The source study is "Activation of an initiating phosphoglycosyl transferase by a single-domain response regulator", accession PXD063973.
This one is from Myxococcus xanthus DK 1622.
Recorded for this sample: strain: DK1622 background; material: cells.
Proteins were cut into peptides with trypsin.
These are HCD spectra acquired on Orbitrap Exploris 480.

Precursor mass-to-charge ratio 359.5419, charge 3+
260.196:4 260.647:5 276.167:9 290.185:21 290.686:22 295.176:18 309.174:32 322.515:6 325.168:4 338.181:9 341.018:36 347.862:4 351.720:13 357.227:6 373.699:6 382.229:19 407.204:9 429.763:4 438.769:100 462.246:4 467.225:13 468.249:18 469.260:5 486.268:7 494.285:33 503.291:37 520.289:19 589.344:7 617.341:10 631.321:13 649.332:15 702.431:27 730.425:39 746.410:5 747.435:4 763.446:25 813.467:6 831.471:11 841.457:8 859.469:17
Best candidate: AELSRYPIK [98%]
Matched intensity: 40% | Cleavages seen: 4 of 8 | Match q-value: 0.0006 | Taxon: Myxococcus xanthus | Neutral mass: 1075.604 Da | Residues the ladder does not order: S4-P7, I8-K9
Assignments:
y7++	438.769
y8++	503.291
y8-H2O++	494.285
y6	763.446
y6++	382.229
internal LSRY	520.289
internal SRY	407.204
internal ELSR	486.268
internal LSR	357.227
y2	260.196
y7-H2O++	429.763